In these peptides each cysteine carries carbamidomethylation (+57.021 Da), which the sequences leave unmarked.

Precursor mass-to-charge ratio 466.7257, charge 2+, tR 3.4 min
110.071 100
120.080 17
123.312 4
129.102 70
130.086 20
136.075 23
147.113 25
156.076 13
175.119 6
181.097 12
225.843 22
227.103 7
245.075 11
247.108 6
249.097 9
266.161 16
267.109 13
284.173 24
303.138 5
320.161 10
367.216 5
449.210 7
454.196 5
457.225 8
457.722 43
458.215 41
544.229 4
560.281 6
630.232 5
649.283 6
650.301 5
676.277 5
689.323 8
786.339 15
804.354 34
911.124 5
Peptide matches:
  KDEFEHK (99%)
PTMs: none
Elemental formula: C41H61N11O14
Intensity explained: 76%
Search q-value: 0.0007
Protein match: Heat shock 70 kDa protein 1A (HSPA1A, P0DMV8)
Residues: 589-595
Observed mass: 931.437 Da
Specificity: one end was not made by the enzyme
Order taken from the database: F4-E5
Peak labels:
110.071,imm. H
120.080,imm. F
129.102,y1-H2O
130.086,y1-NH3
147.113,y1
227.103,b2-NH3
245.075,DE internal
249.097,EH-H2O internal
266.161,y2-H2O
267.109,EH internal
284.173,y2
457.722,prec-H2O^2
458.215,prec-NH3^2
560.281,y4
649.283,b5
689.323,y5
786.339,b6
804.354,y6

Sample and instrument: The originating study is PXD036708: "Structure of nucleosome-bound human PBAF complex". The sample material stems from Homo sapiens. Sample details: strain: Expi293F; material: purified recombinant PBAF complex bound to acetylated nucleosome; treatment: DSS cross-linking with ADP-BeF3. Proteins were cut into peptides with trypsin. Precursors were fragmented using HCD; instrument: Q Exactive.